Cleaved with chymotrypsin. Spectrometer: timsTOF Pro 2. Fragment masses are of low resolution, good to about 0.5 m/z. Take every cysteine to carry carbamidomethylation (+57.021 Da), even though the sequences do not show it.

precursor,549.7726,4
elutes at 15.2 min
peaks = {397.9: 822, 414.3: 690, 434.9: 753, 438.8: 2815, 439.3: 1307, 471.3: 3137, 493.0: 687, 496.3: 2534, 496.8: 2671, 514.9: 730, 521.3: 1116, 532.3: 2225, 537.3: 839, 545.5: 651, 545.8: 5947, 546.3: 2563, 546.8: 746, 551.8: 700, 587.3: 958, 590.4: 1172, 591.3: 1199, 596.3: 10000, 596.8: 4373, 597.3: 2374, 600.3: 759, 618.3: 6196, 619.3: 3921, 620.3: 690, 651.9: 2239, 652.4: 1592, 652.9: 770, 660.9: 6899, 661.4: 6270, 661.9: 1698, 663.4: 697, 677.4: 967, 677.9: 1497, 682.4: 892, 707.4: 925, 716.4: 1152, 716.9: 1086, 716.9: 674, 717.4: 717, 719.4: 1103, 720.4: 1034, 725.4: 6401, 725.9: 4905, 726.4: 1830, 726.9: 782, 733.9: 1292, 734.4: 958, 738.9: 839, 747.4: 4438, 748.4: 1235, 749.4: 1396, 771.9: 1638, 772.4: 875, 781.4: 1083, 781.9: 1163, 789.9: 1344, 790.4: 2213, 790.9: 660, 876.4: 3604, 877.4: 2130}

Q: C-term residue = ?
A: L/I (leucine or isoleucine).

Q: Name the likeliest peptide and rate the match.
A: KVGEGFEEETVDGRKCRSL
Probability: 99%

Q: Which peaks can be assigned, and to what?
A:
b4: 414.3
b8(2+) or y7(2+): 438.8
b5: 471.3
y9(2+): 545.8
a6: 590.4
y10(2+): 596.3
b6-18: 600.3
b6: 618.3
y11(2+) or b12(2+): 660.9
y5: 663.4
a7: 719.4
y12(2+): 725.4
b7: 747.4
b7+i: 748.4
y13(2+): 789.9
b8 or y7: 876.4

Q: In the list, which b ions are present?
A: b4, b5, b6 and b7.

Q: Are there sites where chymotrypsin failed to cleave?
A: Total missed: 1 (after F6).

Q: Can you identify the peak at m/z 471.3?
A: Assignment for m/z 471.3: b5, i.e. the first 5 residues (KVGEG), charge 1+.